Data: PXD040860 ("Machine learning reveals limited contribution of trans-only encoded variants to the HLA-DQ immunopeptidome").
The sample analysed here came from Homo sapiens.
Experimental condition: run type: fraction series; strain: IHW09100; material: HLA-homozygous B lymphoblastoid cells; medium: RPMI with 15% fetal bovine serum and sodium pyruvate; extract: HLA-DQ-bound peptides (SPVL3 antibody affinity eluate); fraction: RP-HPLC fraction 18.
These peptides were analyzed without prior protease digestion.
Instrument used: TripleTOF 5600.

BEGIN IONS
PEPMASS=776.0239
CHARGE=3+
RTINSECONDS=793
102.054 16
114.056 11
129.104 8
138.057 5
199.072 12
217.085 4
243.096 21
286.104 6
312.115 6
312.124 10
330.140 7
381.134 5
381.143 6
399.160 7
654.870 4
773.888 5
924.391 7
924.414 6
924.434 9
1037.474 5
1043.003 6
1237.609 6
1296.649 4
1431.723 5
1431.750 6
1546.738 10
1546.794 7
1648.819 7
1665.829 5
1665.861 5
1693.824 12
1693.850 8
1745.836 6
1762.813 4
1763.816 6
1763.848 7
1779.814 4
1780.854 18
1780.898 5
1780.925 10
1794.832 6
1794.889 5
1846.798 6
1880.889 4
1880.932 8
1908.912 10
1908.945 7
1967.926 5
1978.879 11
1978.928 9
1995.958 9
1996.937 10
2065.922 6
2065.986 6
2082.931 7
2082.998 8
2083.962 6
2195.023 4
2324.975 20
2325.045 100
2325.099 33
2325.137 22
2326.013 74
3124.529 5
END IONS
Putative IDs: {"(+42.01)-AESSESFTMASSPAQRRRGND": 0.90}
Elemental formula: C92H148N32O37S
Monoisotopic mass: 2325.0404 Da
Precursor error: +4.1 ppm
Matched intensity: 23%
Bond coverage: 6 of 20
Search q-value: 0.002
Protein match: DNA replication licensing factor MCM2 (MCM2, P49736)
Residues: 2-22
Species: Homo sapiens
Order not shown by the fragments: S4-E5, T8-D21
Ions assigned:
102.054 → Imm-E
114.056 → b1
243.096 → b2
312.115 → b3-H2O
773.888 → y14^2
924.414 → b17-H2O^2
1296.649 → y12-H2O
1546.738 → y14
1693.824 → y15
1762.813 → y16-H2O
1763.816 → y16-NH3
1780.854 → y16
1978.928 → y18-H2O
1996.937 → y18
2065.922 → y19-H2O
2083.962 → y19
2195.023 → y20-H2O